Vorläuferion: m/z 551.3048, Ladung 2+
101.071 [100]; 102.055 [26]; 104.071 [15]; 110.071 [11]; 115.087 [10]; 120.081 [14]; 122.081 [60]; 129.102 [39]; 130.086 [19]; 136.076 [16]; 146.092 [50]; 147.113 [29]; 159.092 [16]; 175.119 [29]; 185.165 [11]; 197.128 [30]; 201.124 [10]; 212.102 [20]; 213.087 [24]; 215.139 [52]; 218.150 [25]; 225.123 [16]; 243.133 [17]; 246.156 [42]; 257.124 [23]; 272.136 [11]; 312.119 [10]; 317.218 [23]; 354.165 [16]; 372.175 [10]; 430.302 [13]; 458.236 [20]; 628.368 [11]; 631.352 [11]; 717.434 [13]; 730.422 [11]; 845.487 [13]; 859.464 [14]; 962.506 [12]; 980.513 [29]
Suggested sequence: (cam)-AQQTWIVAK [75%]
Precursor neutral mass: 1100.595 Da
Assignments:
* 101.071 = a1
* 129.102 = y1-H2O
* 130.086 = y1-NH3
* 147.113 = y1
* 159.092 = immonium W
* 201.124 = y2-NH3
* 218.150 = y2
* 257.124 = b2
* 317.218 = y3
* 430.302 = y4
* 717.434 = y6
* 845.487 = y7

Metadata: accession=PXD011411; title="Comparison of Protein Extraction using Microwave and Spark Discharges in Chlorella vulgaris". The sample material stems from Chlorella vulgaris. Recorded for this sample: material: whole cells; treatment: spark discharge; extract: pellet; time: directly processed. Digested with trypsin. Precursors were fragmented using HCD; instrument: Q Exactive.